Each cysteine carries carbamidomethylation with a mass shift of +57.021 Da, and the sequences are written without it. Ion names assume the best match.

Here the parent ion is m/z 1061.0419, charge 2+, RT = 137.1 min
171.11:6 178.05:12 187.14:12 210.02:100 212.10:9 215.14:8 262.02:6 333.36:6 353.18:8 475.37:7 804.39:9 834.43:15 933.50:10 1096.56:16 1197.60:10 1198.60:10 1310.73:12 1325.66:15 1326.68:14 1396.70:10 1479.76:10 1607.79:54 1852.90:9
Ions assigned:
834.43,y7+
933.50,y8+
1096.56,y9+
1197.60,y10+
1325.66,y11+
1396.70,y12+
1607.79,y14+
215.14,b2+
187.14,a2+
171.11,int IG
212.10,int PN
1198.60,y10+ isotope
Plausible peptides:
- TIGLEPNAQTYVNMMLAVR | fairly confident
PTMs: none | Elemental formula: C92H153N25O28S2 | Mass error: -3.1 ppm | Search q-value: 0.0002 | Observed mass: 2120.069 Da

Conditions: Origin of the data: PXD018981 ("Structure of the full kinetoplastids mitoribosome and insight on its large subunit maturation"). Species listed for the study: Leishmania tarentolae and Trypanosoma cruzi cruzi. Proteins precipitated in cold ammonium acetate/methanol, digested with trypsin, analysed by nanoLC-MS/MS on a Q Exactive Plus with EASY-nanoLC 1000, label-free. Digestion of the proteins employed trypsin.